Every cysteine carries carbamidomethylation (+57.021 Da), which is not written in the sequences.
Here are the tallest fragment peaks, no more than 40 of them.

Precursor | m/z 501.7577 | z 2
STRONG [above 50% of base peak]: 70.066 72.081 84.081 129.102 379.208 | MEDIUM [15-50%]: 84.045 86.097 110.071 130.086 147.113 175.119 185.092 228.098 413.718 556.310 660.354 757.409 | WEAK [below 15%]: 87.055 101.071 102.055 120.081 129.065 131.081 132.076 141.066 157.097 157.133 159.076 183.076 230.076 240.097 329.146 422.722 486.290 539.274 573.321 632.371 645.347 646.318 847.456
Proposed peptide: ASSPSSPLEK
Conf.: 99%
Could also be: n/a
Formula: C42H71N11O17 | Monoisotopic mass: 1001.5029 Da | Precursor error: -2.1 ppm | Intensity explained: 64% | From protein: Rho guanine nucleotide exchange factor 11 (TRIADDRAFT_62108, B3SCV3) | Measured neutral mass: 1001.501 Da | Order taken from the database: A1-S2, P7-E9
Peak labels: 70.066 (imm. P), 84.045 (imm. E-H2O), 84.081 (imm. K-NH3), 86.097 (imm. L/I), 102.055 (imm. E), 129.102 (y1-H2O), 130.086 (y1-NH3), 131.081 (a2), 141.066 (b2-H2O), 147.113 (y1), 157.097 (int. SP-CO), 159.076 (b2), 185.092 (int. SP), 228.098 (b3-H2O), 379.208 (y7++), 413.718 (y8-H2O++), 422.722 (y8++), 486.290 (y4), 573.321 (y5), 660.354 (y6), 757.409 (y7)

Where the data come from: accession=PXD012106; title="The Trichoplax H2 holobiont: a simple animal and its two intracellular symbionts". Organism: Trichoplax sp. H2. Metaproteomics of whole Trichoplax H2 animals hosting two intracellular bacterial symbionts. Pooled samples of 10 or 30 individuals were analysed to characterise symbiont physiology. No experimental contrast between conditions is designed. FASP digestion of pooled Trichoplax (10 or 30 animals), 0.8-3 ug peptide, nanoLC 75 cm C18 column with 460 min gradient, Q Exactive Plus. Sample conditions: material: whole animals. Digested with trypsin. Fragmented by HCD.